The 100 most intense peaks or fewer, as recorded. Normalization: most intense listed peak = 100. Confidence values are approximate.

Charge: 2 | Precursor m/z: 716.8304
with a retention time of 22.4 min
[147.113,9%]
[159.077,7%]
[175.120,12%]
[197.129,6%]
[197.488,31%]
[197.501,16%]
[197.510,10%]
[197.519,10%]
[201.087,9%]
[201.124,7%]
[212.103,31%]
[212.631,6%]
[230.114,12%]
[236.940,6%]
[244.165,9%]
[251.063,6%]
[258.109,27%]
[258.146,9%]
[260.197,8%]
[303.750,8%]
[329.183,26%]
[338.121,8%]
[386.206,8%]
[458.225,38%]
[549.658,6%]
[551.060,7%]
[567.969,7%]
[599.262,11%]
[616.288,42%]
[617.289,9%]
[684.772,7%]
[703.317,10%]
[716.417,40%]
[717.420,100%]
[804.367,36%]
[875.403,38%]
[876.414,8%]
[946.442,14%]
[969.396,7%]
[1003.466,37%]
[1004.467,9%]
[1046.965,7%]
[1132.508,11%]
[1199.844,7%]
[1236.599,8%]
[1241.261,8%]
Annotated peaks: {"175.120": "y1 +R", "616.288": "y5", "703.317": "y6 +S", "804.367": "y7 +T", "875.403": "y8 +A", "946.442": "y9 +A", "1003.466": "y10 +G", "1132.508": "y11 +E", "159.077": "b2 +AS", "230.114": "b3 +A", "599.262": "y5-NH3", "212.103": "b3-H2O", "201.087": "int. AE", "258.109": "int. AEG", "617.289": "y5 13C", "876.414": "y8 13C", "1004.467": "y10 13C"}
Match: ASAAEGAATSPPSC[Carbamidomethyl]R
Posterior probability: 0.99
Chemical formula: C56H93N19O23S; Mass error: +3.5 ppm; Measured neutral mass: 1431.646 Da; Residues whose order the peaks leave open: A1-S2, P11-C14

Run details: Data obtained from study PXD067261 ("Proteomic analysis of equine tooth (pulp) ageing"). The sample was sourced from Equus caballus. The sample: material: dental pulp of cheek tooth; extract: guanidine hydrochloride extract. enzyme=trypsin. The measurements were made on Q Exactive HF.